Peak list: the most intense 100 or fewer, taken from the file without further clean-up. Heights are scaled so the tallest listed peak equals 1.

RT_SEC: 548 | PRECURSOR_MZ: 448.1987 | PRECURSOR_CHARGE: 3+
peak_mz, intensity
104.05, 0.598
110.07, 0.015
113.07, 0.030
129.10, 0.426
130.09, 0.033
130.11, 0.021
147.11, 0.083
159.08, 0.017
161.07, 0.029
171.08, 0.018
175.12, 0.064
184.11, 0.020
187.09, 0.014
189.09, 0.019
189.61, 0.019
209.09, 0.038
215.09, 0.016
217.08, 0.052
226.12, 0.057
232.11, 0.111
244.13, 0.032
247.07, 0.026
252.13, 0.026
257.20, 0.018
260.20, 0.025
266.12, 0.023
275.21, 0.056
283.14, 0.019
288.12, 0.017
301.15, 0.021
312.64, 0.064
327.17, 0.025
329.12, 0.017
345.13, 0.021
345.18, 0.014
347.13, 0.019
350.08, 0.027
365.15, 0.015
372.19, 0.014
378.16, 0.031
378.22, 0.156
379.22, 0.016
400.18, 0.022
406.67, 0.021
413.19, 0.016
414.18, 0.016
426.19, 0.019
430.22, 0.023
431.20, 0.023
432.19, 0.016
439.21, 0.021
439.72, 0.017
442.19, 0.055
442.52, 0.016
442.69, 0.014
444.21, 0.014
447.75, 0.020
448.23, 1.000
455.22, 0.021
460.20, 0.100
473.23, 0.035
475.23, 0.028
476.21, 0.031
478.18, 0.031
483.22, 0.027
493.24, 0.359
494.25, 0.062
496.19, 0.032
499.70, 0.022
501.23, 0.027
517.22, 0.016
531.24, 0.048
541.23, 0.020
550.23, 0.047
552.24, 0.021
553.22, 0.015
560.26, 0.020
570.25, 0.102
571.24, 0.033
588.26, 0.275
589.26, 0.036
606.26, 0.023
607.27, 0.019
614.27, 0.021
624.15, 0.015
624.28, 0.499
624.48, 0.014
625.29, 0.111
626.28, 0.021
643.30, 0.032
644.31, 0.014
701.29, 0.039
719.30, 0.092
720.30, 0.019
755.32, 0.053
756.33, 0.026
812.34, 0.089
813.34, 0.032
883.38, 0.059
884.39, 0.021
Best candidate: DKTDAGMMDCKK (confident)
Theoretical neutral mass: 1341.5727 Da; Precursor error: +1.2 ppm; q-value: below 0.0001; From protein: Elongation factor Ts (tsf, B2UPX5); Residues: 14-25; Order taken from the database: none
Assignments: y1 147.11 | y2 275.21 | y3 378.22 | y3^2 189.61 | y4 493.24 | y5 624.28 | y5^2 312.64 | y6 755.32 | y6^2 378.16 | y7 812.34 | y7^2 406.67 | y8 883.38 | y8^2 442.19 | y9^2 499.70 | y10^2 550.23 | y11^2 614.27 | b2 244.13 | b3 345.18 | b4 460.20 | b5 531.24 | b5^2 266.12 | b6 588.26 | b7 719.30 | y1-H2O 129.10 | y1-NH3 130.09 | y2-H2O 257.20 | y4-H2O 475.23 | y4-NH3 476.21 | y5-H2O 606.26 | y10-H2O^2 541.23 | b2-H2O 226.12 | b3-H2O 327.17 | b6-H2O 570.25 | b6-NH3 571.24 | b7-H2O 701.29 | a6 560.26 | prec-NH3^3 442.52 | int. TD-CO 189.09 | int. TD 217.08 | int. CK 232.11 | int. MD 247.07 | int. TDA 288.12 | int. DCK 347.13 | int. MDC 350.08 | int. MDCK 478.18 | Imm-M 104.05 | y1-H2O M+1 130.11 | y3 M+1 379.22 | y8^2 M+1 442.69 | y4 M+1 494.25 | b6 M+1 589.26 | y5-H2O M+1 607.27 | y5 M+1 625.29 | b7 M+1 720.30 | y7 M+1 813.34 | y8 M+1 884.39

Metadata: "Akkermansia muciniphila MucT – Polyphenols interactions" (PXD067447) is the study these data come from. Organism: Akkermansia muciniphila ATCC BAA-835. Recorded for this sample: strain: MucT (ATCC BAA-835); material: cells; medium: basal medium; treatment: vehicle control; time: 21 h. enzyme=trypsin. Setup: Orbitrap Exploris 480, HCD.